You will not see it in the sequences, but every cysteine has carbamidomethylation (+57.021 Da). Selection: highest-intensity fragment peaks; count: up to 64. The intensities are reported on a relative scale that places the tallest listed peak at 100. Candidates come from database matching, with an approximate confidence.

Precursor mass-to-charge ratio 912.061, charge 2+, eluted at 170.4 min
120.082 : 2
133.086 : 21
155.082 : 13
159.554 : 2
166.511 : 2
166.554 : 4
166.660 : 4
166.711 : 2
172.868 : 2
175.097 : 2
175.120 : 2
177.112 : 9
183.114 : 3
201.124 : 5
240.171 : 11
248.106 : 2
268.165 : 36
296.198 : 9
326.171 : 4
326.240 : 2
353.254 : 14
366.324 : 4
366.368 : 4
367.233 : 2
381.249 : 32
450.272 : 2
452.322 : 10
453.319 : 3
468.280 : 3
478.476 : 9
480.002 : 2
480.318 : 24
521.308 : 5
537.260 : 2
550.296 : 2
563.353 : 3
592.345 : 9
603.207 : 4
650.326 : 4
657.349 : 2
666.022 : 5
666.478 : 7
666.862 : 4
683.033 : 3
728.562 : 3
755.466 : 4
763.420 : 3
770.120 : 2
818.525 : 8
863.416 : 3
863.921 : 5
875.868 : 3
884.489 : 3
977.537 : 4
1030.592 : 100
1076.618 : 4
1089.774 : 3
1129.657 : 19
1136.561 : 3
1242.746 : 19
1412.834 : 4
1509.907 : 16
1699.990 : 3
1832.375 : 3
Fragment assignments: 521.308 y4 | 592.345 y5 +A | 818.525 y7 +LI | 1030.592 y9 +PD | 1129.657 y10 +V | 1242.746 y11 +L | 1412.834 y13 +GI | 1509.907 y14 +P | 755.466 y14++ | 201.124 b2 +VT | 468.280 b5 +IPG | 183.114 b2-H2O | 296.198 b3-H2O | 450.272 b5-H2O | 563.353 b6-H2O | 155.082 internal PG | 268.165 internal IPG | 326.171 internal PDL | 381.249 internal IPGI | 480.318 internal PGILV | 120.082 immonium F
Peptide call: VTIPGILVPDLIAFNLK (prob. 0.99)
Formula: C88H147N19O22
Theoretical neutral mass: 1822.0968 Da
Organism: Homo sapiens
Neutral mass: 1822.107 Da
Order not shown by the fragments: V1-T2, P9-D10, F14-K17

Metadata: Origin (species): Homo sapiens. Sample details: run type: fraction series; strain: HEK293; material: cells; dose: 25 µg peptide; fraction: 03. Digested with trypsin. Fragmentation mode: HCD.